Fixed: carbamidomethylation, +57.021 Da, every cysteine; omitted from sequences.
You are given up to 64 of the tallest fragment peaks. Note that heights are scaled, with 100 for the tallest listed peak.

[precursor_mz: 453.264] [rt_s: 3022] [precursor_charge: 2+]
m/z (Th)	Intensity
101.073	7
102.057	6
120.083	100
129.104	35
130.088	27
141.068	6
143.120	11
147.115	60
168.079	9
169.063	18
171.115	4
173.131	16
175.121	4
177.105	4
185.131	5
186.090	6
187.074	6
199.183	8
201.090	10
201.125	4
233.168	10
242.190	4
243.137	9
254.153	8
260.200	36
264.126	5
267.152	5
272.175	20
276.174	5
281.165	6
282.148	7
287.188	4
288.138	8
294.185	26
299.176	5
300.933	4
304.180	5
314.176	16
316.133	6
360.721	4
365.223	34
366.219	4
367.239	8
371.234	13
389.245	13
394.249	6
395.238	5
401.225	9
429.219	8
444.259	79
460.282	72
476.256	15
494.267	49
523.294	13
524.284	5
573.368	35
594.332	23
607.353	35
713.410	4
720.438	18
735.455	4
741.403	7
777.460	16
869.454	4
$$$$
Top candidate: QGLLEAFK
Conf.: 99%
Lower-ranked matches: nothing close
Mods: none
Calculated monoisotopic mass: 904.5018 Da
Bonds covered: 7 of 7
What each peak is: 101.07 = a1 | 102.06 = immonium E | 120.08 = immonium F | 129.10 = y1-H2O | 130.09 = y1-NH3 | 143.12 = int GL-CO | 147.12 = y1 | 168.08 = b2-H2O | 169.06 = b2-NH3 | 171.12 = int GL | 186.09 = b2 | 201.09 = int EA | 243.14 = int LE | 276.17 = y2-H2O | 281.17 = b3-H2O | 282.15 = b3-NH3 | 294.19 = y2 | 299.18 = b3 | 304.18 = y5++ | 314.18 = int LEA | 360.72 = y6++ | 365.22 = y3 | 394.25 = b4-H2O | 395.24 = b4-NH3 | 444.26 = prec-H2O++ | 476.26 = y4-H2O | 494.27 = y4 | 523.29 = b5-H2O | 594.33 = b6-H2O | 607.35 = y5 | 720.44 = y6 | 741.40 = b7-H2O | 777.46 = y7

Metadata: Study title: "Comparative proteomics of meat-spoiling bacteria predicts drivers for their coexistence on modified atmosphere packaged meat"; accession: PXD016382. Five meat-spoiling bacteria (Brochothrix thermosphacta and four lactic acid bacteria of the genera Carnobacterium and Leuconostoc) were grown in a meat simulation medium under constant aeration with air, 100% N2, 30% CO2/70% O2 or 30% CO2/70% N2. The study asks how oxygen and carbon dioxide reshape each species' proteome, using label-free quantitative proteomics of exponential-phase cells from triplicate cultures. For digestion, trypsin was used. Setup: Q Exactive HF-X, HCD.